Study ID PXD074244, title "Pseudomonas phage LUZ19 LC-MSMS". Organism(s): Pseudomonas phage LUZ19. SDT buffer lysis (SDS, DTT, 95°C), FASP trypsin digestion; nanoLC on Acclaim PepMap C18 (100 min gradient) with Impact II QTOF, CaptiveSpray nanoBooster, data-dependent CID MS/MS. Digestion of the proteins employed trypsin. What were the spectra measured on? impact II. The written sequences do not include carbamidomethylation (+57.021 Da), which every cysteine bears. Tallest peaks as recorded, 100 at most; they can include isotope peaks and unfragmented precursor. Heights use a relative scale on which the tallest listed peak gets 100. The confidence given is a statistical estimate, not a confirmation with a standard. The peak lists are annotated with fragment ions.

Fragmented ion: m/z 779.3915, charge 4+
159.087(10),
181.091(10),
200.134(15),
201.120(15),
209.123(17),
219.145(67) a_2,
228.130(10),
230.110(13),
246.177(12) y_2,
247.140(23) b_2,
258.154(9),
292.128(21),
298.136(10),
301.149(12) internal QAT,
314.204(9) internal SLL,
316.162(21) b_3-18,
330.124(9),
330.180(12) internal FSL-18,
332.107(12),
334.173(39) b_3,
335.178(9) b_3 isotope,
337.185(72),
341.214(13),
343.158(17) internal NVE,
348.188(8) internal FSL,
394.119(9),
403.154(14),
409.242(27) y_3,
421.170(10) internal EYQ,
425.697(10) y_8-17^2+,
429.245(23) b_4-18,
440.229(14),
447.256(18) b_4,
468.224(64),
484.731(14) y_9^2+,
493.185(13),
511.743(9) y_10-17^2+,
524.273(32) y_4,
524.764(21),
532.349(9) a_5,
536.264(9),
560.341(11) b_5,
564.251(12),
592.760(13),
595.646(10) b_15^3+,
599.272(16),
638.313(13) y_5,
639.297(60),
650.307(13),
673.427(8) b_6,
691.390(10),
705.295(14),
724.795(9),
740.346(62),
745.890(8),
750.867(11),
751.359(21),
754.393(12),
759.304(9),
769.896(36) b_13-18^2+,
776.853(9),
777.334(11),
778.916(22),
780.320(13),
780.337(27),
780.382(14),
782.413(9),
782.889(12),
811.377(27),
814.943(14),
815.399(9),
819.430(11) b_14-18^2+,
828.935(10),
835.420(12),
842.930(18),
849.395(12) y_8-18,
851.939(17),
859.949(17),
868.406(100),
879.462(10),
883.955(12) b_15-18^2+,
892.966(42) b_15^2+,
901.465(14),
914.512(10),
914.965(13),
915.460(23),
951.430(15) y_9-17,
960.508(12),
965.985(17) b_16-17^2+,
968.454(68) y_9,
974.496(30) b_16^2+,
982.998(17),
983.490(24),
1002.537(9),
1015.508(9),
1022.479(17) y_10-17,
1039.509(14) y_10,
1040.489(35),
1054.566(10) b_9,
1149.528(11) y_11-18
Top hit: VFSLLLEHDKLM[Oxidation]NVEYQATGATNDYVK
Match confidence: firm
Next best: none
Formula: C139H216N34O45S
Calculated mass: 3113.5380 Da
Intensity explained: 38%
Backbone bonds with an ion: 14 of 26
From protein: Major capsid protein (gp32, A9J7B7)
Residues: 204-230
Taxon: Pseudomonas phage
Neutral mass: 3113.537 Da
Order not shown by the fragments: V1-F2, E7-D9, K10-E15, T19-T22, V26-K27